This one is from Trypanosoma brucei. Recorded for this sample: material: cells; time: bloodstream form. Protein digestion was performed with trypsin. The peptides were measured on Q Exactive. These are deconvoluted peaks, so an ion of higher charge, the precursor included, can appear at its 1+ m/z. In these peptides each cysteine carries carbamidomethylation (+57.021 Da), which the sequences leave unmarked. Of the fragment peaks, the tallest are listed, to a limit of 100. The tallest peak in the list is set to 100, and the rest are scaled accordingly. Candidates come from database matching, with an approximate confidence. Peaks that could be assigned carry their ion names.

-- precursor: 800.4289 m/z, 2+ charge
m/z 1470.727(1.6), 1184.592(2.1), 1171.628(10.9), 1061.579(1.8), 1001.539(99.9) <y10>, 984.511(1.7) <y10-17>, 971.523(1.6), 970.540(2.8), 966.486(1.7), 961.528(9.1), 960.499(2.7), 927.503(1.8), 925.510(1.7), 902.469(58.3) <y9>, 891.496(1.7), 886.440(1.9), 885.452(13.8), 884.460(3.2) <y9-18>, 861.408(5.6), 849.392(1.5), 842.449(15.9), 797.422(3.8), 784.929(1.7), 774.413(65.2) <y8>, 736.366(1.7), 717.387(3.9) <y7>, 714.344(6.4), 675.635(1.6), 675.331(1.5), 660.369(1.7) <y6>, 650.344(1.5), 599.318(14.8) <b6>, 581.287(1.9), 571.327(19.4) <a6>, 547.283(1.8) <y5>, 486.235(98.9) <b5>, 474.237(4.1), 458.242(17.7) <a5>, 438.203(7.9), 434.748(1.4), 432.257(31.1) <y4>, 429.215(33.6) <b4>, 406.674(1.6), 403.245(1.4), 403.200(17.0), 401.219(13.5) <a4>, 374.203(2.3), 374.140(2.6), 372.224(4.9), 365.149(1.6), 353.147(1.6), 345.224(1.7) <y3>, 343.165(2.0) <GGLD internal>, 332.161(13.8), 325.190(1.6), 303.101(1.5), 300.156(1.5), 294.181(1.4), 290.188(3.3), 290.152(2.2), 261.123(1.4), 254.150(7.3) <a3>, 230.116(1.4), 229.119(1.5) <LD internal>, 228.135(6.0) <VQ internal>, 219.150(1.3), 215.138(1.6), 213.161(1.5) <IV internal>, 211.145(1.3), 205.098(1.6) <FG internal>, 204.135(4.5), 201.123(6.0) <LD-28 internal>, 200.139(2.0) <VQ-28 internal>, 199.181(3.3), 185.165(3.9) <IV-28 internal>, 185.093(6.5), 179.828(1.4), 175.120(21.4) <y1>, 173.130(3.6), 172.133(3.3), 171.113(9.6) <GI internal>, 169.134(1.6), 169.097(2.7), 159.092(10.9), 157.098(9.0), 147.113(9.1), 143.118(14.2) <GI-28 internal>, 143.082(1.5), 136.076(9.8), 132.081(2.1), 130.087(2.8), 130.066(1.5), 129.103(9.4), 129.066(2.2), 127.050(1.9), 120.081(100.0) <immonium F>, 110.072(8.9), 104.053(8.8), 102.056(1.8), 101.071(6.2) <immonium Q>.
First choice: [-17.0265]-QGIFGIVQGGLDSGLR
Est. probability: 0.99
Monoisotopic mass: 1598.8417 Da
Error: +1.0 ppm
Bonds covered: 11 of 15
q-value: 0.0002
Protein: Queuine tRNA-ribosyltransferase, putative (Tb06.5F5.910, Q583M1)
Position in protein: 199-214
Protein's organism: Trypanosoma brucei
Precursor neutral mass: 1598.843 Da
Residues whose order the peaks leave open: Q1-F4, G14-L15